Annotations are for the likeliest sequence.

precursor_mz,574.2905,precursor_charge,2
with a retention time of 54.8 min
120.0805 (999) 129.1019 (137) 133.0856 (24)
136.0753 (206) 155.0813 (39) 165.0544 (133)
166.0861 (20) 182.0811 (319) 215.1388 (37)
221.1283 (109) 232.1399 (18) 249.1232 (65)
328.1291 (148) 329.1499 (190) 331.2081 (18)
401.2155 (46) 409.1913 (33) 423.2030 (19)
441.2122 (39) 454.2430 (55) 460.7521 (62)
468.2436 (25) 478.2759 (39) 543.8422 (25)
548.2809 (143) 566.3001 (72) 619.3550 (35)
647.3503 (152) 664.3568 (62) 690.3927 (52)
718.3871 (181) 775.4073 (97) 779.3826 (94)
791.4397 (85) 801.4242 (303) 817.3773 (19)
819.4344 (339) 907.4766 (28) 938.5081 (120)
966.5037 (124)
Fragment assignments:
m/z 120.0805: imm(F)
m/z 819.4344: b7
m/z 182.0811: y1
m/z 801.4242: b7-H2O
m/z 136.0753: imm(Y)
m/z 329.1499: y2
m/z 718.3871: b6
m/z 647.3503: b5
m/z 548.2809: b4
m/z 966.5037: b8
m/z 938.5081: a8
m/z 221.1283: internal TF-CO
m/z 791.4397: a7
m/z 249.1232: internal TF
m/z 690.3927: a6
m/z 401.2155: b7-H2O++
m/z 619.3550: a5
Best match: RVYEVATFY
Match probability: 0.99
Lower-ranked matches: none
Theoretical neutral mass: 1146.5710 Da
Precursor error: -3.9 ppm
Backbone bonds with an ion: 5 of 8
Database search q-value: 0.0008
Order not shown by the fragments: R1-E4

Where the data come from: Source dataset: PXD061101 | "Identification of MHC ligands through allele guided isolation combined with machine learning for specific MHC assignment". The sample is from Homo sapiens. The sample: strain: LP-1; material: cell line MHC class I immunopeptides; extract: 50% acetonitrile C18 elution. The peptides were analyzed without enzymatic digestion. These are HCD spectra acquired on Q Exactive.